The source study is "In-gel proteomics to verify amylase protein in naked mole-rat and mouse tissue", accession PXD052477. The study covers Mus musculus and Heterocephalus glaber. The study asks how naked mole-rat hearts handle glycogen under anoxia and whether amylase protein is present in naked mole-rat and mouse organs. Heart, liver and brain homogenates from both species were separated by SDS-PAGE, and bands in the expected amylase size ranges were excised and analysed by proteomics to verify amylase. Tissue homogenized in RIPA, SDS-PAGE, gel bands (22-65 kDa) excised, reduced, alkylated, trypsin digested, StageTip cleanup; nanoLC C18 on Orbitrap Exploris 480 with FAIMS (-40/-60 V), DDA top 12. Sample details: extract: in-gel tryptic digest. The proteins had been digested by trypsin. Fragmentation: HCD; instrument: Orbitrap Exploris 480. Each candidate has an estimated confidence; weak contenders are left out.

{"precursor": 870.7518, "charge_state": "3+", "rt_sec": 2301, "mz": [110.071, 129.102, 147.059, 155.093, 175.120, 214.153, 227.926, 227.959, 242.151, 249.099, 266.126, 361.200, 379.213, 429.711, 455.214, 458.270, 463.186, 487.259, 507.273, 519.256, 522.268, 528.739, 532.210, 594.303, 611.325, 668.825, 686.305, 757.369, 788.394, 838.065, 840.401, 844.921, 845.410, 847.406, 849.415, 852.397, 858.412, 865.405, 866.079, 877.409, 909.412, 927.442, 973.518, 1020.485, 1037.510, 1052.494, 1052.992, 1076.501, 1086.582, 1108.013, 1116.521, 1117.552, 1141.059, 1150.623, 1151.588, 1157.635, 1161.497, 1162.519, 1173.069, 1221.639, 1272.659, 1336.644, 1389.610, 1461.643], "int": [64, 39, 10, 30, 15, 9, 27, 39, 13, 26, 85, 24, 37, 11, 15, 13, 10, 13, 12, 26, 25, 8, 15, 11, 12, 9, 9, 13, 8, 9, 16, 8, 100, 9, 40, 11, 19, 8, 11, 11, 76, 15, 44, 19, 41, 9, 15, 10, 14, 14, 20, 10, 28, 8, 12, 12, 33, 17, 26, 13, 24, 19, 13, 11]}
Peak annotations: 175.120 is y1; 522.268 is y4; 852.397 is y7; 909.412 is y8; 455.214 is y8++; 1037.510 is y9; 519.256 is y9++; 1221.639 is y11; 611.325 is y11++; 1336.644 is y12; 668.825 is y12++; 927.442 is y16++; 1052.494 is y18++; 1116.521 is y19++; 1173.069 is y20++; 266.126 is b2; 379.213 is b3; 507.273 is b4; 594.303 is b5; 757.369 is b6; 858.412 is b7; 429.711 is b7++; 1161.497 is b9; 1389.610 is b11; 845.410 is y8-CH4SO; 973.518 is y9-CH4SO; 1020.485 is y9-NH3; 487.259 is y9-CH4SO++; 1157.635 is y11-CH4SO; 1272.659 is y12-CH4SO; 788.394 is y14-NH3++; 1108.013 is y19-NH3++; 1141.059 is y20-CH4SO++; 249.099 is b2-NH3; 361.200 is b3-H2O; 840.401 is b7-H2O; 686.305 is b11-H2O++; 849.415 is precursor-CH4SO+++; 242.151 is int. QI; 463.186 is int. DSLM[Oxidation]; 532.210 is int. C[Carbamidomethyl]E[Methyl]ID; 110.071 is imm(H); 1052.992 is y18++ isotope
Assignment: HQIQSYTC[Carbamidomethyl]E[Methyl]IDALKGTNDSLM[Oxidation]R - probable
Elemental formula: C108H176N32O39S2
Calculated monoisotopic mass: 2609.2214 Da
Mass error: +4.7 ppm
Matched intensity: 77%
Bonds covered: 14 of 21
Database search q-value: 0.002